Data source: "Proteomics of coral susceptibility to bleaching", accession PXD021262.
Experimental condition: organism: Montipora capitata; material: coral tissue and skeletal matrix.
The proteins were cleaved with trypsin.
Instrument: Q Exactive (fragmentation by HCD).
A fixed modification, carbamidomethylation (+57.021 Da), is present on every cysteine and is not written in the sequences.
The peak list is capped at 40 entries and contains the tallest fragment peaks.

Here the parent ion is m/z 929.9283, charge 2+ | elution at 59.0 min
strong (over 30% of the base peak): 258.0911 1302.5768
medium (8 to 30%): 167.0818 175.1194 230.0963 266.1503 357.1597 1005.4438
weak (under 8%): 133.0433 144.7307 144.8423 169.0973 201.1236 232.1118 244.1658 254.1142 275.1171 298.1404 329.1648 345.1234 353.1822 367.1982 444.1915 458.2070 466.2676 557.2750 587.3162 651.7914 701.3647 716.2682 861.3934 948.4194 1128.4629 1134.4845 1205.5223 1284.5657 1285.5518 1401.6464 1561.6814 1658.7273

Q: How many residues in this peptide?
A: 17 residues.

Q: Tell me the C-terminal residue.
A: It is arginine (R).

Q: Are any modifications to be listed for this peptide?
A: No reportable modification.

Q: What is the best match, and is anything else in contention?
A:
1) LSPCVPAEGSCNPSLDR (confidence 0.99)

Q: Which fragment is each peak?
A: 1302.5768 = y12; 258.0911 = internal PC; 357.1597 = internal PCV; 1005.4438 = y9; 230.0963 = internal PC-CO; 175.1194 = y1; 1401.6464 = y13; 587.3162 = y5; 1205.5223 = y11; 1134.4845 = y10; 651.7914 = y12 2+; 1285.5518 = y12-NH3; 1284.5657 = y12-H2O; 444.1915 = internal SPCV; 458.2070 = b4; 1561.6814 = y14; 133.0433 = immonium C(cam); 701.3647 = y6; 345.1234 = internal SPC; 861.3934 = y7; 948.4194 = y8; 557.2750 = b5; 169.0973 = internal PA; 201.1236 = b2; 1658.7273 = y15; 298.1404 = internal PAE

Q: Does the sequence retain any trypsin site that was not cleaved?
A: None present.

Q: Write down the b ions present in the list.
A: b2, b4 and b5.

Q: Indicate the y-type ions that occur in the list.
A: y1, y5, y6, y7, y8, y9, y10, y11, y12, y13, y14 and y15.

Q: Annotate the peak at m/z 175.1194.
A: It is y1 at m/z 175.1194: the last residue (R), charge 1+.